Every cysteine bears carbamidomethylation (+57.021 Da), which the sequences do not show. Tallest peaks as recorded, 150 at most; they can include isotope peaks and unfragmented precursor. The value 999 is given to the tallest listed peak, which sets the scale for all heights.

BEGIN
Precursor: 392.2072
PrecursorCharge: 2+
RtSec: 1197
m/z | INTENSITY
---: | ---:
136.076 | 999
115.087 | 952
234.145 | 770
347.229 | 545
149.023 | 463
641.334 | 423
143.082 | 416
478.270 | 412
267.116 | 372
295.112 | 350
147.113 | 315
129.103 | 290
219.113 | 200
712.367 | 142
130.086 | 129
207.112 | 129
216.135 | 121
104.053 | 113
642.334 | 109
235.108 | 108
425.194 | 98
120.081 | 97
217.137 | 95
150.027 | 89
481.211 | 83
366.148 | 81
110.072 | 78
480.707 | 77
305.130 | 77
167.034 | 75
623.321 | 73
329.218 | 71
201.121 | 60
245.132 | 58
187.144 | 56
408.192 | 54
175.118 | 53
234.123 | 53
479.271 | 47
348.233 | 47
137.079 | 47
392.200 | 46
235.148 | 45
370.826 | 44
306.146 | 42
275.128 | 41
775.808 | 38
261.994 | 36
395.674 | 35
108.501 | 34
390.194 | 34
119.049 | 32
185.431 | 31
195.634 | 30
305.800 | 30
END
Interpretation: AAYMLSK
Reliability: firm, 99%
Chemical formula: C35H58N8O10S
Precursor mass error: +0.2 ppm
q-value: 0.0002
Protein's organism: Salmo salar
Measured neutral mass: 782.400 Da
Stretches of unproven order: none
Assignments:
imm(Y): 136.076
a2+: 115.087
y2+: 234.145
y3+: 347.229
y5+: 641.334
b2+: 143.082
y4+: 478.270
YM-CO internal: 267.116
YM internal: 295.112
y1+: 147.113
y1-H2O+: 129.103
y6+: 712.367
y1-NH3+: 130.086
AY-CO internal: 207.112
y2-H2O+: 216.135
imm(M): 104.053
y5+ isotope: 642.334
AY internal: 235.108
ML-CO internal: 217.137
AYM internal: 366.148
y5-H2O+: 623.321
y3-H2O+: 329.218
LS internal: 201.121
ML internal: 245.132
YML internal: 408.192
y4+ isotope: 479.271
y3+ isotope: 348.233
imm(Y) isotope: 137.079
y2+ isotope: 235.148
b3+: 306.146

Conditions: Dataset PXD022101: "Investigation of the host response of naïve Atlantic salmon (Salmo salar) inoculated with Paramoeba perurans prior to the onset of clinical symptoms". Species: Salmo salar. Recorded for this sample: material: blood serum. Enzymatic digestion was performed using trypsin. Run on Q Exactive, fragmented with HCD.